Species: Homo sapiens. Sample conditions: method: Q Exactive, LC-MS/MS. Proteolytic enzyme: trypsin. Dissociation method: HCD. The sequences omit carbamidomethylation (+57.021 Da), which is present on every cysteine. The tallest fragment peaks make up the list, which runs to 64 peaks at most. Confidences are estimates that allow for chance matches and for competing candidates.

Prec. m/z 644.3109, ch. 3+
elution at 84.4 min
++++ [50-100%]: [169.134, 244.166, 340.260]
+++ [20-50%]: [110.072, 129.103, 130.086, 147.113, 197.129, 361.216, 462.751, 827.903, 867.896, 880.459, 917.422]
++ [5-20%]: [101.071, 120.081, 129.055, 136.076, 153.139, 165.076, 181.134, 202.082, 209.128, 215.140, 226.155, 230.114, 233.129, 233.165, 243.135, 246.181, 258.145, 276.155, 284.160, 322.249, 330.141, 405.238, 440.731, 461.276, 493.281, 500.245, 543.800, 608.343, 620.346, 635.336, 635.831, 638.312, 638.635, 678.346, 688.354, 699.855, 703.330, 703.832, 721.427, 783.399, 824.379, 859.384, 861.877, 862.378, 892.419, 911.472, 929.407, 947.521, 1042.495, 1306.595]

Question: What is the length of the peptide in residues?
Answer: The peptide is 16 residues long.

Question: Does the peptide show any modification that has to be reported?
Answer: No modifications to list.

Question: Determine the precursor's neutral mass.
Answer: 1929.911 Da, calculated as (m/z − 1.00728) × 3.

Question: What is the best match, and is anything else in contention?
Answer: PVSNQVECHPYFTQPK
Conf.: 99%

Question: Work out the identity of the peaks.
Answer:
101.071  imm(Q)
110.072  imm(H)
120.081  imm(F)
129.103  y_1-H2O
130.086  y_1-NH3
136.076  imm(Y)
147.113  y_1
169.134  a_2
197.129  b_2
202.082  internal-SN
226.155  y_2-H2O
230.114  internal-TQ
244.166  y_2
284.160  b_3
330.141  internal-SNQ
440.731  y_7^2
620.346  y_5
638.312  parent-H2O^3
638.635  parent-NH3^3
703.330  y_11^2
703.832  y_11^2 isotope
783.399  y_6
824.379  y_13^2
859.384  y_14-NH3^2
867.896  y_14^2
880.459  y_7
917.422  y_15^2
1306.595  y_10